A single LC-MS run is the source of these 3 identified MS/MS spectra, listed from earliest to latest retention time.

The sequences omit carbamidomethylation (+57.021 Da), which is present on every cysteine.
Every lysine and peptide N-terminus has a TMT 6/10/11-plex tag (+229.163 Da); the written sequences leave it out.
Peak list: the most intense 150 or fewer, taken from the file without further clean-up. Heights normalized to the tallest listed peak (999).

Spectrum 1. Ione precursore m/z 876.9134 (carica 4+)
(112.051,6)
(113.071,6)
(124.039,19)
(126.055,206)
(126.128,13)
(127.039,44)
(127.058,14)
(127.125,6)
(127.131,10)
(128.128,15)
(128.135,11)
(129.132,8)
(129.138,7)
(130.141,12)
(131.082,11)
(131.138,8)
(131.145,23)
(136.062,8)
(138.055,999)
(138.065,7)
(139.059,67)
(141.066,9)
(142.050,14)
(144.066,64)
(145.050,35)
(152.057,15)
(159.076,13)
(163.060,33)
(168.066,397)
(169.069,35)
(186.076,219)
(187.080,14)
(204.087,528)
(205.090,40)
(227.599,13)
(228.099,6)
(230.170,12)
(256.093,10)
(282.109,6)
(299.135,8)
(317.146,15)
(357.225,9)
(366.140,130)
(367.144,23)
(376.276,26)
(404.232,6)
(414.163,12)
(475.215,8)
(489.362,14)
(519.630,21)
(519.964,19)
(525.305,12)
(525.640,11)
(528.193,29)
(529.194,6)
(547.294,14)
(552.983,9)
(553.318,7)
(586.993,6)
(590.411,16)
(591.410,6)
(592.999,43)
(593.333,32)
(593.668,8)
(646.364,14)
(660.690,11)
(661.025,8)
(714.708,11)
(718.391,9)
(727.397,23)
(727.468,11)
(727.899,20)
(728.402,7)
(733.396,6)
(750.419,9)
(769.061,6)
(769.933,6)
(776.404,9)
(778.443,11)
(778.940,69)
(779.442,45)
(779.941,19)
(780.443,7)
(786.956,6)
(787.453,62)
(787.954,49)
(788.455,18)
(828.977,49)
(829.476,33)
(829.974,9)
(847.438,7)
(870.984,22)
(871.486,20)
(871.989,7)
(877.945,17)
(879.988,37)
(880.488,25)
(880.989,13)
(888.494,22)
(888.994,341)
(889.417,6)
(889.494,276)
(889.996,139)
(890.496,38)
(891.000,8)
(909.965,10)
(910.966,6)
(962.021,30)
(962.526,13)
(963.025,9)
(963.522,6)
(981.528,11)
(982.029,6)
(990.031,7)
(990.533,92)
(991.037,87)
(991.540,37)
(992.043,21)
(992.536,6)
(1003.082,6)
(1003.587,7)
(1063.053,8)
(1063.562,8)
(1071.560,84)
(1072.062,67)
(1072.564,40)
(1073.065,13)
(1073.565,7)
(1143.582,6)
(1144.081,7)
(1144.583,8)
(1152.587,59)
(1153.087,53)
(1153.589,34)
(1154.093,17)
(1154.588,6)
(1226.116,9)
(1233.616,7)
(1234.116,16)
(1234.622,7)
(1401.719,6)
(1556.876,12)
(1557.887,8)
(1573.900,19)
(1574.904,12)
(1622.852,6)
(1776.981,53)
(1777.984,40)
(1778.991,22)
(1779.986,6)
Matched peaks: y1 376.276; y2 489.362; y3 590.411; y4 727.468; b3 547.294; b4 646.364; ox HexNAc fragment 138.055; ox HexNAc fragment 144.066; ox HexNAc-2H2O 168.066; ox HexNAc-H2O 186.076; ox HexNAc 204.087; ox HexHexNAc 366.140; Y0 3+ 525.305; ox Hex2HexNAc 528.193; Y1 3+ 592.999; Y2 3+ 660.690; Y3 3+ 714.708; Y0 2+ 787.453; Y1 2+ 888.994; Y1+Fuc 2+ 962.021; Y2 2+ 990.533; Y3 2+ 1071.560; Y4 2+ 1152.587; Y0 1573.900; Y1 1776.981; cleaved tag 230.170; tag reporter 126.128; tag reporter 127.125; tag reporter 127.131; tag reporter 128.128; tag reporter 128.135; tag reporter 129.132; tag reporter 129.138; tag reporter 130.141; tag reporter 131.138; tag reporter 131.145; ox HexNAc fragment 13C 139.059; ox HexNAc-2H2O 13C 169.069; ox HexNAc-H2O 13C 187.080; ox HexNAc 13C 205.090; ox HexHexNAc 13C 367.144; Y0 3+ 13C 525.640; ox Hex2HexNAc 13C 529.194; y3 13C 591.410; Y1 3+ 13C 593.333; Y1 3+ 13C2 593.668; Y2 3+ 13C 661.025; Y0 2+ 13C 787.954; Y0 2+ 13C2 788.455; Y1 2+ 13C 889.494; Y1 2+ 13C2 889.996; Y1 2+ 13C3 890.496; Y1+Fuc 2+ 13C 962.526; Y1+Fuc 2+ 13C2 963.025; Y1+Fuc 2+ 13C3 963.522; Y2 2+ 13C 991.037; Y2 2+ 13C2 991.540; Y2 2+ 13C3 992.043; Y3 2+ 13C 1072.062; Y3 2+ 13C2 1072.564; Y3 2+ 13C3 1073.065; Y4 2+ 13C 1153.087; Y4 2+ 13C2 1153.589; Y4 2+ 13C3 1154.093; Y0 13C 1574.904; Y1 13C 1777.984; Y1 13C2 1778.991; Y1 13C3 1779.986
Peptide: STEVSNHTLK with an N-glycan of about 1931 Da, composition not settled
P(correct): 90%

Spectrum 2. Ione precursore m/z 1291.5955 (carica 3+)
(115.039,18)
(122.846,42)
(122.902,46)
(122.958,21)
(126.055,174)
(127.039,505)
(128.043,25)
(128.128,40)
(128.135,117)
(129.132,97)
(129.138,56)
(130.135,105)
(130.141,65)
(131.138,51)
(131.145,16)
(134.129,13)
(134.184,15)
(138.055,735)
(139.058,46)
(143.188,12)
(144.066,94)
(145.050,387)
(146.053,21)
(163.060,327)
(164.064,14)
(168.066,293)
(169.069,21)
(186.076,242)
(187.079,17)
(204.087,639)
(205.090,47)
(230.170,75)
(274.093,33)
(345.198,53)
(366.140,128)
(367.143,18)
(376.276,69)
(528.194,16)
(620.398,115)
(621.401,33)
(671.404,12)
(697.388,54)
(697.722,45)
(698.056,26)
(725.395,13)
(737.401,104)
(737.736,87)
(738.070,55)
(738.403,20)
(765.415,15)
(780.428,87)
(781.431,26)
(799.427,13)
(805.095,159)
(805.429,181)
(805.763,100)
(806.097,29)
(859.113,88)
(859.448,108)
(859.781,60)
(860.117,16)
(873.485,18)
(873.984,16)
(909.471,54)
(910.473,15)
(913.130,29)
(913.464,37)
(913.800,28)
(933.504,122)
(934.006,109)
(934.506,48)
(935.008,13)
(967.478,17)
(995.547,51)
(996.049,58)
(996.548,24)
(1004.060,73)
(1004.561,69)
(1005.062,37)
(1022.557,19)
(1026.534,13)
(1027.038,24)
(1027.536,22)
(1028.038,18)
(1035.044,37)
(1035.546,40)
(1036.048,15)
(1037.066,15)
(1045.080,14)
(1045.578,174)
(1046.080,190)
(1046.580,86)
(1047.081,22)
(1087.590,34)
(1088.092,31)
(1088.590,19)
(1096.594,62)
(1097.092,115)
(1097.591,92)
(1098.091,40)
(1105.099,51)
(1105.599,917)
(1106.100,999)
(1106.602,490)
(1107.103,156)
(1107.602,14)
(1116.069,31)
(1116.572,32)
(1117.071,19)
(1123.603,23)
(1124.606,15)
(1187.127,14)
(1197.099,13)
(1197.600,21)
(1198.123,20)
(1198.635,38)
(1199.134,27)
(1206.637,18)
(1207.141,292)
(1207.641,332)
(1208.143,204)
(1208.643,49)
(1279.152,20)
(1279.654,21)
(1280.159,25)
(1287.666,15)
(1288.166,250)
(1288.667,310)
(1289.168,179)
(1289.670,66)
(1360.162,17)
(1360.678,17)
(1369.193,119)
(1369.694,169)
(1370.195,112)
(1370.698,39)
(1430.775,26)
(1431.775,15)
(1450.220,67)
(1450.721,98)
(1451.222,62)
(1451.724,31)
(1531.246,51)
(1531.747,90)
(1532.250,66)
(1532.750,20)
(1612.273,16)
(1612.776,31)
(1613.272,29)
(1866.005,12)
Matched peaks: y1 376.276; y3 620.398; y4 780.428; y5 909.471; y6 1022.557; y7 1123.603; b1 345.198; b4 671.404; y7-H2O 1105.599; ox HexNAc fragment 138.055; ox HexNAc fragment 144.066; ox HexNAc-2H2O 168.066; ox HexNAc-H2O 186.076; ox HexNAc 204.087; ox HexHexNAc 366.140; ox Hex2HexNAc 528.194; Y1 3+ 737.401; Y2 3+ 805.095; Y3 3+ 859.113; Y4 3+ 913.130; Y0 2+ 1004.060; Y2 2+ 1207.141; Y3 2+ 1288.166; Y4 2+ 1369.193; Y5 2+ 1450.220; cleaved tag 230.170; tag reporter 128.128; tag reporter 128.135; tag reporter 129.132; tag reporter 129.138; tag reporter 130.135; tag reporter 130.141; tag reporter 131.138; tag reporter 131.145; ox HexNAc fragment 13C 139.058; ox HexNAc-2H2O 13C 169.069; ox HexNAc-H2O 13C 187.079; ox HexNAc 13C 205.090; ox HexHexNAc 13C 367.143; y3 13C 621.401; Y1 3+ 13C 737.736; Y1 3+ 13C2 738.070; Y1 3+ 13C3 738.403; y4 13C 781.431; Y2 3+ 13C 805.429; Y2 3+ 13C2 805.763; Y2 3+ 13C3 806.097; Y3 3+ 13C 859.448; Y3 3+ 13C2 859.781; Y3 3+ 13C3 860.117; y5 13C 910.473; Y4 3+ 13C 913.464; Y4 3+ 13C2 913.800; Y0 2+ 13C 1004.561; Y0 2+ 13C2 1005.062; y7-H2O 13C 1106.602; y7-H2O 13C2 1107.602; y7 13C 1124.606; Y2 2+ 13C 1207.641; Y2 2+ 13C2 1208.143; Y2 2+ 13C3 1208.643; Y3 2+ 13C 1288.667; Y3 2+ 13C2 1289.168; Y3 2+ 13C3 1289.670; Y4 2+ 13C 1369.694; Y4 2+ 13C2 1370.195; Y4 2+ 13C3 1370.698; Y5 2+ 13C 1450.721; Y5 2+ 13C2 1451.222; Y5 2+ 13C3 1451.724
Peptide: DIGRN(HexNAc2Hex9)VTIECPFK picked at isotope +1
P(correct): 90%
Protein: Polymeric immunoglobulin receptor (Pigr, O70570)
Organism: Mus musculus
Order not fixed by the main ion series: I2-R4, N5-V6, P11-F12

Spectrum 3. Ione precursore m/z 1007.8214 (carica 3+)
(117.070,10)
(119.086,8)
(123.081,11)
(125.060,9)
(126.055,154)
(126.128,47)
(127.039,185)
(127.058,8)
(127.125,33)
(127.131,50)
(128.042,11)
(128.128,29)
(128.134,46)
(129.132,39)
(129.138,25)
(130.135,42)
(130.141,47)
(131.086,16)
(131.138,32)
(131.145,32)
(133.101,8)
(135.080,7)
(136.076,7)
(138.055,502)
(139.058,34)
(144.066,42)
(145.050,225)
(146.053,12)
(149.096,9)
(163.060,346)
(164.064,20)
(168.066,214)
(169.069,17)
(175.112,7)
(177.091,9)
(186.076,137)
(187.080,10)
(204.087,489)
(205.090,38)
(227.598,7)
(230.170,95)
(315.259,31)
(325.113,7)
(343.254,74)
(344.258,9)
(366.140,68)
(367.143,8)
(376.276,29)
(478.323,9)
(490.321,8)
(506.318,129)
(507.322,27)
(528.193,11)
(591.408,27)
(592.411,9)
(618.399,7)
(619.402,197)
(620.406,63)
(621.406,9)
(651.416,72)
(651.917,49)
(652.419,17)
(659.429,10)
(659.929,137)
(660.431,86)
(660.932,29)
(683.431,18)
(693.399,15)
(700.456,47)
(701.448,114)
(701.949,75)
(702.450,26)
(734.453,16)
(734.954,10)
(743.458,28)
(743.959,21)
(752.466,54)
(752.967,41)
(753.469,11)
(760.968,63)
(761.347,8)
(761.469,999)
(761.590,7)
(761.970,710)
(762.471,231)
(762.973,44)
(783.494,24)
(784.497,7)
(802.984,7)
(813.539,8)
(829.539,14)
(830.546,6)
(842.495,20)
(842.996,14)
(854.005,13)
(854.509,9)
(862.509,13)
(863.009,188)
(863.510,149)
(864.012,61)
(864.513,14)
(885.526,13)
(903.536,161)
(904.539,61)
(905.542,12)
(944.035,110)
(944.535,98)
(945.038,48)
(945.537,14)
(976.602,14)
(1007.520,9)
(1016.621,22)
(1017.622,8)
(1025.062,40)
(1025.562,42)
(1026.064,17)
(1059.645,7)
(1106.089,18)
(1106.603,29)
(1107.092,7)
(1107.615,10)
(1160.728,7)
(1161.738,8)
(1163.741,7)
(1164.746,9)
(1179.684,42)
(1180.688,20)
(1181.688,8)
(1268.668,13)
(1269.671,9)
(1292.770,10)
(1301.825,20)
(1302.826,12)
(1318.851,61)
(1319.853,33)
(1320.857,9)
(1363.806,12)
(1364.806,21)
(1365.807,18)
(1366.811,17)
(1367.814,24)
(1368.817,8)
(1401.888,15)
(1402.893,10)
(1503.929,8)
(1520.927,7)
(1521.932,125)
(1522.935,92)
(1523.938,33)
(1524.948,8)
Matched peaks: y1 376.276; y4 700.456; y6 976.602; b1 343.254; b2 506.318; b3 619.402; b5 829.539; y4-NH3 683.431; a1 315.259; a3 591.408; ox HexNAc fragment 138.055; ox HexNAc fragment 144.066; ox HexNAc-2H2O 168.066; ox HexNAc-H2O 186.076; ox HexNAc 204.087; ox HexHexNAc 366.140; ox Hex2HexNAc 528.193; Y0 2+ 659.929; Y1 2+ 761.469; Y2 2+ 863.009; Y3 2+ 944.035; Y4 2+ 1025.062; Y5 2+ 1106.089; Y0 1318.851; Y1 1521.932; cleaved tag 230.170; tag reporter 126.128; tag reporter 127.125; tag reporter 127.131; tag reporter 128.128; tag reporter 128.134; tag reporter 129.132; tag reporter 129.138; tag reporter 130.135; tag reporter 130.141; tag reporter 131.138; tag reporter 131.145; ox HexNAc fragment 13C 139.058; ox HexNAc-2H2O 13C 169.069; ox HexNAc-H2O 13C 187.080; ox HexNAc 13C 205.090; b1 13C 344.258; ox HexHexNAc 13C 367.143; b2 13C 507.322; a3 13C 592.411; b3 13C 620.406; b3 13C2 621.406; Y0 2+ 13C 660.431; Y0 2+ 13C2 660.932; Y1 2+ 13C 761.970; Y1 2+ 13C2 762.471; Y1 2+ 13C3 762.973; b5 13C 830.546; Y2 2+ 13C 863.510; Y2 2+ 13C2 864.012; Y2 2+ 13C3 864.513; Y3 2+ 13C 944.535; Y3 2+ 13C2 945.038; Y3 2+ 13C3 945.537; Y4 2+ 13C 1025.562; Y4 2+ 13C2 1026.064; Y0 13C 1319.853; Y0 13C2 1320.857; Y1 13C 1522.935; Y1 13C2 1523.938; Y1 13C3 1524.948
Peptide: IYIPLN(HexNAc2Hex8)K
P(correct): 90%
Error: +6.1 ppm
Protein: Nicastrin (Ncstn, P57716)
Organism: Mus musculus
Order not fixed by the main ion series: P4-L5

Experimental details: The origin of the sample is Mus musculus. Recorded for this sample: strain: C57BL/6N; material: small intestine; extract: glycopeptide enriched (ZIC-HILIC); sex: 5 male and 5 female mice plus pooled reference in one TMT set. Protease used: trypsin. The instrument in this experiment was Orbitrap Exploris 240; ions were fragmented by HCD.